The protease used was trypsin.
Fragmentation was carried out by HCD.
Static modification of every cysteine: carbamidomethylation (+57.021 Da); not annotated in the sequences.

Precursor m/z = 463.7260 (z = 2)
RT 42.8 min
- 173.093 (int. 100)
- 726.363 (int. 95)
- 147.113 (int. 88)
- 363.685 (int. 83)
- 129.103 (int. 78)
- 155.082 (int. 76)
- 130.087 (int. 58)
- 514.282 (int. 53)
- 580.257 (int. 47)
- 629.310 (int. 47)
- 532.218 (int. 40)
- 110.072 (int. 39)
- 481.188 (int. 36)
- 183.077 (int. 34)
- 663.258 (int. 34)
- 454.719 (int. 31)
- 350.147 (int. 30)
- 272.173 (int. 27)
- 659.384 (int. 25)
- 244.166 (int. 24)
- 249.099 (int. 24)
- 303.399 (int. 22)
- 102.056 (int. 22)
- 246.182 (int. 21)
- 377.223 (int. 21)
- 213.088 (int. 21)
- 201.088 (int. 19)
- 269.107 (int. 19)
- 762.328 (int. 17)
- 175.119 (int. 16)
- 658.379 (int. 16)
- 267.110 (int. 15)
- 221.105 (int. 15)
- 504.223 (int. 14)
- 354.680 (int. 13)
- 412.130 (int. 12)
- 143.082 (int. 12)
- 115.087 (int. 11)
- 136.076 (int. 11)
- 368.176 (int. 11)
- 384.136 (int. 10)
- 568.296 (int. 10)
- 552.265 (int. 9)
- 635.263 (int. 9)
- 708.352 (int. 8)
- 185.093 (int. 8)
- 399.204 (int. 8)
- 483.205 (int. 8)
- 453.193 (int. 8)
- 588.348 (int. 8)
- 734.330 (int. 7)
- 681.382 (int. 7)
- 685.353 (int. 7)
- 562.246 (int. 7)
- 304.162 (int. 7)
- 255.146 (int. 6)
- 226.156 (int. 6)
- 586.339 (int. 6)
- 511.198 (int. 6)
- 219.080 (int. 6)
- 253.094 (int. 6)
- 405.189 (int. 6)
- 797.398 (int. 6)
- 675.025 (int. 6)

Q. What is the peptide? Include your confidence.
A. EAPDHMVK 99%

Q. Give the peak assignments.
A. {"y1": 147.11, "y2": 246.18, "y3": 377.22, "y4": 514.28, "y5": 629.31, "y6": 726.36, "y6²⁺": 363.69, "y7": 797.40, "y7²⁺": 399.20, "b2": 201.09, "y1-H2O": 129.10, "y1-NH3": 130.09, "y6-H2O": 708.35, "y6-H2O²⁺": 354.68, "b2-H2O": 183.08, "b5-H2O": 532.22, "b6-H2O": 663.26, "b7-H2O": 762.33, "a1": 102.06, "a2": 173.09, "parent-H2O²⁺": 454.72, "int(PD-CO)": 185.09, "int(PD)": 213.09, "int(DH)": 253.09, "int(HM)": 269.11, "int(PDH)": 350.15, "int(HMV)": 368.18, "int(DHM)": 384.14, "int(PDHM)": 481.19, "int(DHMV)": 483.21, "int(PDHMV)": 580.26, "immonium H": 110.07}

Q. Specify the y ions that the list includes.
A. y1, y2, y3, y4, y5, y6 and y7.

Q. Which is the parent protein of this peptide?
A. NADH dehydrogenase [ubiquinone] 1 beta subcomplex subunit 10 (ND-PDSW, Q9VQR2), residues 94 to 101; number of other genes with the same peptide: 1.

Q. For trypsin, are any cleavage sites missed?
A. Zero missed sites.